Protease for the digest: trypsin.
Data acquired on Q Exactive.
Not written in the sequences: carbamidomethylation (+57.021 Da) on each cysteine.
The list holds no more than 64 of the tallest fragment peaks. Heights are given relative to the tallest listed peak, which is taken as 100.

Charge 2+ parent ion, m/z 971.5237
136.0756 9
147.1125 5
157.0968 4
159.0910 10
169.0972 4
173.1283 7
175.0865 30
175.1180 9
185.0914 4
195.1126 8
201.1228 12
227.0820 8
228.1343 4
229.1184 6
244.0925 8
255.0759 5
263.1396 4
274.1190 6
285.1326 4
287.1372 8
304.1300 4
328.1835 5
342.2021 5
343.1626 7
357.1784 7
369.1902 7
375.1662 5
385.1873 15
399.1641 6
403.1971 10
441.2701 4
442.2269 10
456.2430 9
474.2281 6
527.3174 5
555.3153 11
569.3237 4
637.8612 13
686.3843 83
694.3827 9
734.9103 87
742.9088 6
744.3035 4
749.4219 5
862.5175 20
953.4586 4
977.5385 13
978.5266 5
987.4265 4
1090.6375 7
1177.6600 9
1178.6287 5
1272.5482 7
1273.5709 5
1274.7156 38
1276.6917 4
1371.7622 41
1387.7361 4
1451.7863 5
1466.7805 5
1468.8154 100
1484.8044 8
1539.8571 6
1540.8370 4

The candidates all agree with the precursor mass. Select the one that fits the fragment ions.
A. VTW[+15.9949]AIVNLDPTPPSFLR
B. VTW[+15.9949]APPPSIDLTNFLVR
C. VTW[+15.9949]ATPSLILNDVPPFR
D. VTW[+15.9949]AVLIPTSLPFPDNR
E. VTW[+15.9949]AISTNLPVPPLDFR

B, that is, VTW[+15.9949]APPPSIDLTNFLVR. The b and y ions that match come to 8 for A, 16 for B, 7 for C, 8 for D and 8 for E.

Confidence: good
Peak assignments: PS-CO internal (157.0968), W immonium (159.0910), AP internal (169.0972), a2 (173.1283), y1 (175.1180), PS internal (185.0914), PP internal (195.1126), b2 (201.1228), ID internal (229.1184), W[+15.9949]A internal (274.1190), TW[+15.9949] internal (304.1300), IDL internal (342.2021), TW[+15.9949]A internal (375.1662), b3-H2O (385.1873), b3 (403.1971), b4 (474.2281), y11 2+ (637.8612), y12 2+ (686.3843), y13 2+ (734.9103), y6 (749.4219), y7 (862.5175), y8 (977.5385), y9 (1090.6375), y10 (1177.6600), y11 (1274.7156), y12 (1371.7622), y13-NH3 (1451.7863), y13 (1468.8154), y14 (1539.8571)